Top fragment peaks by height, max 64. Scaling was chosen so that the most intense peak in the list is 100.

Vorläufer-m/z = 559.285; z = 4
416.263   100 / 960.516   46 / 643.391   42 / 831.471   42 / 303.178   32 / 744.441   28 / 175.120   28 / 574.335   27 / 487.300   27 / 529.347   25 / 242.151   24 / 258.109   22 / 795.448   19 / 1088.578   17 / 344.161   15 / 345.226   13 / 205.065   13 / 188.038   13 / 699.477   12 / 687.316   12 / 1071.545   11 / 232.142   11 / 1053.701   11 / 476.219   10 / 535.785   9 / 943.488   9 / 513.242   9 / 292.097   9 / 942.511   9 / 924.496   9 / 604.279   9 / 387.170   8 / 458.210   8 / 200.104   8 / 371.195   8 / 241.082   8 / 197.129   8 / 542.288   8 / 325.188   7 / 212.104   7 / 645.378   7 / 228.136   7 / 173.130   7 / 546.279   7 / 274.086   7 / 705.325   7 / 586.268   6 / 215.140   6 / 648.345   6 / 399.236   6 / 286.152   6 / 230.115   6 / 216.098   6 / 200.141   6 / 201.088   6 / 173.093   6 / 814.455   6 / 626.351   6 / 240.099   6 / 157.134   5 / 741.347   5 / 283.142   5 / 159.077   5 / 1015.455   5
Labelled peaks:
175.120 y1
303.178 y2
416.263 y3
529.347 y4
643.391 y5
744.441 y6
831.471 y7
960.516 y8
1088.578 y9
205.065 b2
292.097 b3
476.219 b5
604.279 b6
705.325 b7
286.152 y2-NH3
399.236 y3-NH3
942.511 y8-H2O
943.488 y8-NH3
1071.545 y9-NH3
535.785 y9-H2O++
274.086 b3-H2O
387.170 b4-H2O
458.210 b5-H2O
586.268 b6-H2O
687.316 b7-H2O
1015.455 b11-H2O
173.093 internal-TA
200.104 internal-AQ
200.141 internal-NI-CO
201.088 internal-AE
212.104 internal-QT-H2O
216.098 internal-TN
228.136 internal-NI
230.115 internal-QT
240.099 internal-QE-H2O
242.151 internal-LQ
258.109 internal-QE
371.195 internal-LQE
Interpretation: GM[Oxidation]SLAQTAEGALQESTNILQR (very strong, 99%)
Elemental formula: C91H156N28O35S
Theoretical neutral mass: 2233.1009 Da
Explained intensity: 70%
Backbone bonds with an ion: 14 of 20
Residues the ladder does not order: G1-M2, L4-A5, A8-L12

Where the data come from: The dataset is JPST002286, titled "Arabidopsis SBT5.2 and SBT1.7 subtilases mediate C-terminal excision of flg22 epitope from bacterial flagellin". Sample details: organism: Arabidopsis thaliana; strain: Columbia; material: submerged culture medium; genotype: wild type; medium: B5 liquid medium with 1% sucrose; extract: Lys-C/trypsin digest. The proteins had been digested by trypsin. MS/MS on Q Exactive, fragmentation by HCD.